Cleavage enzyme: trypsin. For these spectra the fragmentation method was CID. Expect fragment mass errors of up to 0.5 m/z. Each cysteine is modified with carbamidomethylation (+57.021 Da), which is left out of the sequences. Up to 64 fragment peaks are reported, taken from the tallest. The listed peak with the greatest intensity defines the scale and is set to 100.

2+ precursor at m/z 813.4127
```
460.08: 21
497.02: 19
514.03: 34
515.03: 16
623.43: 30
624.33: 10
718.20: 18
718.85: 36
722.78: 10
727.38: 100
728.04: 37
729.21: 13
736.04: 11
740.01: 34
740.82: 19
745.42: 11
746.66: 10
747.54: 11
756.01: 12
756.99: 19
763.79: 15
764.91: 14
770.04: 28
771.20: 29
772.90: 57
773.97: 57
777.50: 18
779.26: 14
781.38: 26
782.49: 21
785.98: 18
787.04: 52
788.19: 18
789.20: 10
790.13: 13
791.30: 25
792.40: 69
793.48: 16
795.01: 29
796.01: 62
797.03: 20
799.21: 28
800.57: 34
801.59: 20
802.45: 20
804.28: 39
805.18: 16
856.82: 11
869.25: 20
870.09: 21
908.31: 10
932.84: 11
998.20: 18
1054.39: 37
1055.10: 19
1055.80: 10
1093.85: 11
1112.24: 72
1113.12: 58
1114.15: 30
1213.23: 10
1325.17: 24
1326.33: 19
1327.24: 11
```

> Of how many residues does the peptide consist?
The peptide has 14 residues.

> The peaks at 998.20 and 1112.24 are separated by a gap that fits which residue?
Peak-to-peak difference 114.04; matches asparagine (N), residue mass 114.04.

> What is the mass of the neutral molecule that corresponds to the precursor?
The calculation (m/z − 1.00728) × 2 returns 1624.811 Da.

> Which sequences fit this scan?
1. TAQNVNEVFYEIAK (95%)

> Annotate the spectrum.
y4 460.08
b5-NH3 497.02
b5 514.03
b5 M+1 515.03
y12(2+) 727.38
b7 756.99
y6 770.04
p-H2O(2+) 804.28
y7 869.25
y8 998.20
y9 1112.24
y9 M+1 1113.12

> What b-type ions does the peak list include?
b5 and b7.

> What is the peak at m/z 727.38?
m/z 727.38 is y12(2+): the last 12 residues (QNVNEVFYEIAK), charge 2+.

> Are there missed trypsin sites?
None were missed.